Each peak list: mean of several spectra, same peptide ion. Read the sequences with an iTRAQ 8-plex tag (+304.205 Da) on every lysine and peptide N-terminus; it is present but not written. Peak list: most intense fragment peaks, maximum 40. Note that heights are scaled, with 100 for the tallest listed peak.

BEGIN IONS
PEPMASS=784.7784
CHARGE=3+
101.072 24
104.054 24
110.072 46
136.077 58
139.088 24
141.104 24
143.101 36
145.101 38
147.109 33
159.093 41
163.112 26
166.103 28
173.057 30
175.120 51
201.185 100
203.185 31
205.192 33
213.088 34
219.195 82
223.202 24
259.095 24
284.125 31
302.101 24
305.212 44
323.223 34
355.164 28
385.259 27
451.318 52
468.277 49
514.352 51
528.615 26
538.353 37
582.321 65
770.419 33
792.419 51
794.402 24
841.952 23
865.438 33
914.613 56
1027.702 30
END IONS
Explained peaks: b2 (582.321), imm Y (136.077), y5 (914.613), y6^2 (514.352), y1 (175.120), b1 (468.277), cleaved tag (305.212), b5 (865.438), int(PDA) (284.125), y6 (1027.702), y3 (385.259), imm M (104.054), b4 (794.402)
Interpretation: YNPDALMTDLPKPLR
Estimated confidence: almost certain
Formula: C92[13C]14H174N26[15N]2O29S
Matched intensity: 36%
From protein: ATP-dependent RNA helicase RhlB (rhlB, P0A8J8)
Stretches of unproven order: P3-D4, L6-D9, P11-K12, P13-L14

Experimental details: organism=Escherichia coli. Fragmentation by HCD.